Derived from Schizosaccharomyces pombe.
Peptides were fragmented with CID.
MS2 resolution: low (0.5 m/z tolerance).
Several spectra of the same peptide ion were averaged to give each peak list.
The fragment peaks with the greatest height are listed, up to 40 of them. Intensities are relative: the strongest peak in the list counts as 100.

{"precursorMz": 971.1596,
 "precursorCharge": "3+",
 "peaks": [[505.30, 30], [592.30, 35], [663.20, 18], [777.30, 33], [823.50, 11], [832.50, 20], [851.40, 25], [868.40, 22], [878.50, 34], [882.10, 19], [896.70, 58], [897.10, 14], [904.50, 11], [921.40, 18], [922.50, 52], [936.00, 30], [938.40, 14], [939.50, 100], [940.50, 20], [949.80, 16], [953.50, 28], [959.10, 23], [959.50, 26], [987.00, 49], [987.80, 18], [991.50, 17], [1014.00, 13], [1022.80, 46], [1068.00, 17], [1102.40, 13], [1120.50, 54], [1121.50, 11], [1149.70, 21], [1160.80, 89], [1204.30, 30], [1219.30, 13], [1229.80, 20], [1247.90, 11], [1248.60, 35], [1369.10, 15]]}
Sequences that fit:
- LGLLDENLAPIVDTNNVELTNASSQDR (99%)
Mods: none
Molecular formula: C122H203N35O47
Backbone bonds with an ion: 14 of 26
Source protein: Methylenetetrahydrofolate reductase 1 (met9, Q10258)
Protein's organism: Schizosaccharomyces pombe
Stretches of unproven order: L1-L8, D13-V17, Q25-D26
Assignments: 505.30 y4, 592.30 y5, 663.20 y6, 777.30 y7, 878.50 y8, 991.50 y9, 1120.50 y10, 832.50 y15^2, 882.10 y16^2, 938.40 y17^2, 987.00 y18^2, 1022.80 y19^2, 868.40 b8, 939.50 b9, 1149.70 b11, 1248.60 b12, 896.70 b17^2, 1068.00 b20^2, 1160.80 b22^2, 1204.30 b23^2, 1247.90 b24^2, 1369.10 b26^2, 1102.40 y10-H2O, 823.50 y15-H2O^2, 851.40 b8-NH3, 921.40 b9-H2O, 922.50 b9-NH3, 940.50 b9 13C, 1121.50 y10 13C